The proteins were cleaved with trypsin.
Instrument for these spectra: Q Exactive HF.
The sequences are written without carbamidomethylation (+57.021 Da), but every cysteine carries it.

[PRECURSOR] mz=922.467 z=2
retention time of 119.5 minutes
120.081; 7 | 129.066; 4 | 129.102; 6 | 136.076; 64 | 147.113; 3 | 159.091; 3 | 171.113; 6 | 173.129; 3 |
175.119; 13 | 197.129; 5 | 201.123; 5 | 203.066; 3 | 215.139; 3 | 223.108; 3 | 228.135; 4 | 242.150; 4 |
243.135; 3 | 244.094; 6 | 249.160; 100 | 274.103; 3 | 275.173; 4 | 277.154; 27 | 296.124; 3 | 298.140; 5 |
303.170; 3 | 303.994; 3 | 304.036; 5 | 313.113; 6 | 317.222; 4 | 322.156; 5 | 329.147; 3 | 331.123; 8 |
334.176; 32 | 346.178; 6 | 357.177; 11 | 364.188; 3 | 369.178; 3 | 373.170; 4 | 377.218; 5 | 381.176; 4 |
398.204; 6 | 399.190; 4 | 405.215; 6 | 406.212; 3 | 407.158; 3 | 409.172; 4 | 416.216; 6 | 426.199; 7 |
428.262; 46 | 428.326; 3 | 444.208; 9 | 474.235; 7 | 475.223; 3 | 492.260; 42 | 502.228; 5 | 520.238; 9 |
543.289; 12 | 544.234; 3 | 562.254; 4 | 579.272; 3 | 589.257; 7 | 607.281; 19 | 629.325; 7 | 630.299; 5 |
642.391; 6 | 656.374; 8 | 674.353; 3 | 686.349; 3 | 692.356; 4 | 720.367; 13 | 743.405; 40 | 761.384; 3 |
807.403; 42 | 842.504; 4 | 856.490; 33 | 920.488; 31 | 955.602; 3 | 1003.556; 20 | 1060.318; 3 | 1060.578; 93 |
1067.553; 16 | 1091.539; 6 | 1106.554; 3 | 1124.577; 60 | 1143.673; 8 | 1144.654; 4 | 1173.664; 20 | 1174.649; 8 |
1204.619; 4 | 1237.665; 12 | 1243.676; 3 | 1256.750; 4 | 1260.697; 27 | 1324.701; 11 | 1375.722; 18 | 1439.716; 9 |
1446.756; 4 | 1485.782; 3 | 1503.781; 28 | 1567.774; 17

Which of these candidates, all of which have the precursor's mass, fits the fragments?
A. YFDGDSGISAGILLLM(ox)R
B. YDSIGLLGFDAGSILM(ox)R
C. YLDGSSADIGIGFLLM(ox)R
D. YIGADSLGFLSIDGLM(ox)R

D, i.e. YIGADSLGFLSIDGLM(ox)R. b and y ions matched: 2 for A, 2 for B, 4 for C and 17 for D.

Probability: 0.99
Ions assigned: {"120.08": "F immonium", "129.07": "int GA", "136.08": "Y immonium", "171.11": "int IG", "173.13": "int SL-CO", "175.12": "y1", "201.12": "int SL", "203.07": "int DS", "242.15": "int IGA", "244.09": "int GAD", "249.16": "a2", "274.10": "int ADS", "277.15": "b2", "322.16": "y2", "331.12": "int GADS", "334.18": "b3", "357.18": "int IGAD", "373.17": "int DSLG", "377.22": "a4", "405.22": "b4", "428.26": "y4-CH4SO", "492.26": "y4", "502.23": "b5-H2O", "520.24": "b5", "543.29": "y5-CH4SO", "589.26": "b6-H2O", "607.28": "b6", "656.37": "y6-CH4SO", "692.36": "a7", "720.37": "b7", "743.41": "y7-CH4SO", "807.40": "y7", "856.49": "y8-CH4SO", "920.49": "y8", "1003.56": "y9-CH4SO", "1060.58": "y10-CH4SO", "1067.55": "y9", "1106.55": "b11-H2O", "1124.58": "b11", "1173.66": "y11-CH4SO", "1237.67": "b12", "1260.70": "y12-CH4SO", "1324.70": "y12", "1375.72": "y13-CH4SO", "1439.72": "y13", "1446.76": "y14-CH4SO", "1503.78": "y15-CH4SO", "1567.77": "y15"}